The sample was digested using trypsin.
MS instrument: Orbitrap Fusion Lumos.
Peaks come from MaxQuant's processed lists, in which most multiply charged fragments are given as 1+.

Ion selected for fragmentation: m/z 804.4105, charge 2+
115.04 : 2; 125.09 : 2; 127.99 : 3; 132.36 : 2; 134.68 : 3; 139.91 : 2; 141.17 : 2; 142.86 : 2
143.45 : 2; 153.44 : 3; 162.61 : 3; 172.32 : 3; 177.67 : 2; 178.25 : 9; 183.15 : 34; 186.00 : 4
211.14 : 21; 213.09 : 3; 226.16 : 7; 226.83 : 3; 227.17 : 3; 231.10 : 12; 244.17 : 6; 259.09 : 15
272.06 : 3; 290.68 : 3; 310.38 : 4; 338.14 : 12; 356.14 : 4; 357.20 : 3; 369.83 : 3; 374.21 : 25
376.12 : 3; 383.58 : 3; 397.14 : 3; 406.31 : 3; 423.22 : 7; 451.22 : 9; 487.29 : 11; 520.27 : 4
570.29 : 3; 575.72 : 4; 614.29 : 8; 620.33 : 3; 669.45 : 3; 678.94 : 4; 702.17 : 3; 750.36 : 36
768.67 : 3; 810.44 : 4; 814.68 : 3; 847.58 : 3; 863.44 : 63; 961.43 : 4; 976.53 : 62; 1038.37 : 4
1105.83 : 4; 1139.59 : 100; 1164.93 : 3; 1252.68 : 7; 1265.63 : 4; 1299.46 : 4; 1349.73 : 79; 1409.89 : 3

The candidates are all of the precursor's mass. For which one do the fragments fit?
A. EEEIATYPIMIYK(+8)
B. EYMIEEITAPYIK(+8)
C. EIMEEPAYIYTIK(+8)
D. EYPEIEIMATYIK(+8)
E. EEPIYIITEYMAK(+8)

Best fit: E
Matching b and y ions: 2 for A, 0 for B, 0 for C, 1 for D and 11 for E.

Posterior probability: 99%
Peaks accounted for:
183.15 → internal-PI-28
211.14 → internal-PI
226.16 → y_2
227.17 → internal-II
231.10 → a_2
259.09 → b_2
338.14 → b_3-18
356.14 → b_3
357.20 → y_3
374.21 → internal-PIY
423.22 → y_7-18(2+)
451.22 → b_4-18
487.29 → internal-PIYI
520.27 → y_4
614.29 → b_5-18
750.36 → y_6
863.44 → y_7
976.53 → y_8
1139.59 → y_9
1252.68 → y_10
1349.73 → y_11